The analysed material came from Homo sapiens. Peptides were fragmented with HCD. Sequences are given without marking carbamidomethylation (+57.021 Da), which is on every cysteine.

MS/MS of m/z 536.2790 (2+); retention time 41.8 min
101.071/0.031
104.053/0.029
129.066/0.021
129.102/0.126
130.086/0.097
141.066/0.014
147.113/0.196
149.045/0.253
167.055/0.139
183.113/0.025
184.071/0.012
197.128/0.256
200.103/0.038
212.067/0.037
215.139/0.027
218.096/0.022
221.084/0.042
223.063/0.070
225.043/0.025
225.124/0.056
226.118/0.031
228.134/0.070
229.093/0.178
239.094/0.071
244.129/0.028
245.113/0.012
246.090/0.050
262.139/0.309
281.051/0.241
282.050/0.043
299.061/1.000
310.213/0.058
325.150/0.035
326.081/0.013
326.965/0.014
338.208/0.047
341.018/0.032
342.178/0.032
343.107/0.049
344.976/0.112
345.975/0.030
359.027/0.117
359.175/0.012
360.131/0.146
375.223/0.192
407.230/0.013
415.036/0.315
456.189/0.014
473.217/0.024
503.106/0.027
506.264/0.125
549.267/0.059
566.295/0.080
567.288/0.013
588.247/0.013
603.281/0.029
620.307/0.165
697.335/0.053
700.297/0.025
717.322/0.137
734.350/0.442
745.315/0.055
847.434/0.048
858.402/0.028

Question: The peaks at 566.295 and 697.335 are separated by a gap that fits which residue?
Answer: Between the peaks lies a gap of 131.040, matching methionine (M), for which the residue mass is 131.040.

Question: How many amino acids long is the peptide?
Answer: Number of residues: 9.

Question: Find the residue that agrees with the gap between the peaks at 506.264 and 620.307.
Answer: Measured gap 114.043 versus residue mass 114.043: a match to asparagine (N).

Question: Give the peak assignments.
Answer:
101.071 imm. Q
104.053 imm. M
129.102 y1-H2O
130.086 y1-NH3
147.113 y1
197.128 a2
225.124 b2
244.129 y2-H2O
245.113 y2-NH3
262.139 y2
310.213 a3
338.208 b3
342.178 INN internal
359.175 NML internal
360.131 NNM internal
375.223 y3
473.217 INNM internal
506.264 y4
549.267 b5-NH3
566.295 b5
603.281 y5-NH3
620.307 y5
697.335 b6
717.322 y6-NH3
734.350 y6
847.434 y7

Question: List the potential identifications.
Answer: (pyro)-QLINNMLDK (0.99)

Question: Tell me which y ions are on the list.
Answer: y1, y2, y3, y4, y5, y6 and y7.

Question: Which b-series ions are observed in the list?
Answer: b2, b3, b5 and b6.